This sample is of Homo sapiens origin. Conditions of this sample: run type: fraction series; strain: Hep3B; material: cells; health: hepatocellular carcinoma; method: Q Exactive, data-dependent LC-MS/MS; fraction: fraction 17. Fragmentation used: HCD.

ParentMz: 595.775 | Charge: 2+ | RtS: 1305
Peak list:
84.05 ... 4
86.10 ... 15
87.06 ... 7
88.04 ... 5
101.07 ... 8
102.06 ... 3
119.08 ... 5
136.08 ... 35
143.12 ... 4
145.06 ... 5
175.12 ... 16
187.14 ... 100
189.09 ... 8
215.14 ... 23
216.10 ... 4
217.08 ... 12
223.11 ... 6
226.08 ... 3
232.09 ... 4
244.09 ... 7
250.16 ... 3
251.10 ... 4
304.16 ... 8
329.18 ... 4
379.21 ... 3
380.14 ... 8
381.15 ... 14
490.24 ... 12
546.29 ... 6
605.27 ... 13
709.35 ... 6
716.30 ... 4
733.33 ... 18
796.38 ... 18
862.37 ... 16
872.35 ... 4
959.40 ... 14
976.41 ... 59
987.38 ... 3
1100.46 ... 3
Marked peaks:
m/z 175.12: y1
m/z 304.16: y2
m/z 490.24: y3
m/z 605.27: y4
m/z 733.33: y5
m/z 862.37: y6
m/z 976.41: y7
m/z 215.14: b2
m/z 329.18: b3
m/z 716.30: y5-17
m/z 187.14: a2
m/z 216.10: internal-NE-28
m/z 226.08: internal-NE-18
m/z 244.09: internal-NE
m/z 84.05: imm E-18
m/z 86.10: imm L/I
m/z 87.06: imm N
m/z 88.04: imm D
m/z 101.07: imm Q
m/z 102.06: imm E
Proposed peptide: TLNEQDWER [very high]
Mods: none
Calculated monoisotopic mass: 1189.5364 Da
Explained intensity: 66%
Protein: Liprin-alpha-1 (PPFIA1, Q13136)
Protein positions: 572-580
Precursor neutral mass: 1189.535 Da
Residues the ladder does not order: T1-L2